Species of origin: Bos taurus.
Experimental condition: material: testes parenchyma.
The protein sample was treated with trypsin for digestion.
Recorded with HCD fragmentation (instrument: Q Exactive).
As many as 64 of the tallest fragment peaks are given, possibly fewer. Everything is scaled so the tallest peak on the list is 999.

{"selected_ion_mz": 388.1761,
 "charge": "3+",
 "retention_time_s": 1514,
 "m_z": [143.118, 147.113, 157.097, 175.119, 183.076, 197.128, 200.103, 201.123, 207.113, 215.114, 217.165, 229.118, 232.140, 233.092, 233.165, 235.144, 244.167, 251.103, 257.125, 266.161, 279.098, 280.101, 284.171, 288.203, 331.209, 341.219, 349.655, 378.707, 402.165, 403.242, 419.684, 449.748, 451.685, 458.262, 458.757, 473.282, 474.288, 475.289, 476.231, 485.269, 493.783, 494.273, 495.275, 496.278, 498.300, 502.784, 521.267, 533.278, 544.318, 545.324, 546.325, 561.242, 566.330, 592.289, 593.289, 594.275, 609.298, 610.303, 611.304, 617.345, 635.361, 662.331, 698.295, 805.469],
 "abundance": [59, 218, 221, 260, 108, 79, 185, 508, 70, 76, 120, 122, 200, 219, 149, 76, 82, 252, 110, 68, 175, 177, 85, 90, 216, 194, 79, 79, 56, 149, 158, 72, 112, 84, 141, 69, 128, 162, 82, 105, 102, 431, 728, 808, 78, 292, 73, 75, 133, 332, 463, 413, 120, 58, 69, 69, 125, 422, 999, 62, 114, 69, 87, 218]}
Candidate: FLGM[+15.9949]HPC[+57.0215]ER (prob. 90%)
Modified residues: oxidation on M4 and carbamidomethylation on C7; Chemical formula: C49H75N15O14S2; Precursor mass error: +0.5 ppm; Explained intensity: 11%; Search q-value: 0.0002; Protein: Coatomer subunit gamma-1 (COPG1, P53620); Protein's organism: Bos taurus
Fragment matches: 175.119 y1, 233.165 a2, 349.655 y5(2+), 419.684 y7-64(2+), 451.685 y7(2+), 561.242 y4, 698.295 y5